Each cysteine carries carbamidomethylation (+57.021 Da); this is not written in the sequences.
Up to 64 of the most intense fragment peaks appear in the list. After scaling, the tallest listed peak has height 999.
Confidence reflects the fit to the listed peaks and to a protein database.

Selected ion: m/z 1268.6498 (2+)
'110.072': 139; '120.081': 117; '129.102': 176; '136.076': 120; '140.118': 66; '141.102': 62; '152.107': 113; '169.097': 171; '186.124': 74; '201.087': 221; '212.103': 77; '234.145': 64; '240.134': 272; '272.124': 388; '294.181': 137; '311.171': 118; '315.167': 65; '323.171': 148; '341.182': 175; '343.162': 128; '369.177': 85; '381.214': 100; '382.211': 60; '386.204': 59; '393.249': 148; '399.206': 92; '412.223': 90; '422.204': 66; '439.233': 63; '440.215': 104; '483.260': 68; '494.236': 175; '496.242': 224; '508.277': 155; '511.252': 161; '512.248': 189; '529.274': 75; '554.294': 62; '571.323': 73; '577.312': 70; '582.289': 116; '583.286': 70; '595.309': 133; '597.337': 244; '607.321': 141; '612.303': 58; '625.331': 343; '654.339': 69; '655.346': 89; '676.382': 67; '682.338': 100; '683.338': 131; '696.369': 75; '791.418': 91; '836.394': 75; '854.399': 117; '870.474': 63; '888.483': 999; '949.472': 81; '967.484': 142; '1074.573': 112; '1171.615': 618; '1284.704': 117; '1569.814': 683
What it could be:
1. AEAAPAATGGGIPGMLPWPK[+68.0262]VDFSK, 0.99
PTMs: crotonylation on K20; Chemical formula: C117H178N28O33S; Mass error: +0.7 ppm; Bond coverage: 17 of 24; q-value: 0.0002; Protein's organism: Escherichia coli; Order not fixed by the main ion series: A1-E2, P13-M15, P19-K20, S24-K25
Fragment annotation: 120.081 (imm. F); 129.102 (y(1)-H2O); 141.102 (internal-AP-CO); 169.097 (internal-AP); 201.087 (b(2)); 234.145 (y(2)); 240.134 (internal-AAP); 272.124 (b(3)); 294.181 (internal-PK[+68.0262]); 311.171 (internal-AAPA); 315.167 (a(4)); 341.182 (internal-PAAT); 343.162 (b(4)); 369.177 (internal-EAAP); 381.214 (y(3)); 393.249 (internal-PK[+68.0262]V); 399.206 (internal-IPGM); 412.223 (a(5)); 422.204 (b(5)-H2O); 440.215 (b(5)); 483.260 (a(6)); 496.242 (y(4)); 508.277 (internal-PK[+68.0262]VD); 511.252 (b(6)); 554.294 (a(7)); 577.312 (internal-PWPK[+68.0262]); 582.289 (b(7)); 595.309 (y(5)); 655.346 (a(8)); 676.382 (internal-PWPK[+68.0262]V); 682.338 (internal-PGMLPW); 683.338 (b(8)); 836.394 (b(11)-H2O); 854.399 (b(11)); 888.483 (y(7)); 949.472 (b(12)-H2O); 967.484 (b(12)); 1074.573 (y(8)); 1171.615 (y(9)); 1284.704 (y(10)); 1569.814 (y(13))

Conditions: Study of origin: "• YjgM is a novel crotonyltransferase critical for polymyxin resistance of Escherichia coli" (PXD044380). This one is from Escherichia coli. Experimental condition: material: whole-cell protein; genotype: wild type; extract: crotonyl-lysine peptide enrichment. Protein digestion was performed with trypsin. Instrument: Q Exactive (fragmentation by HCD).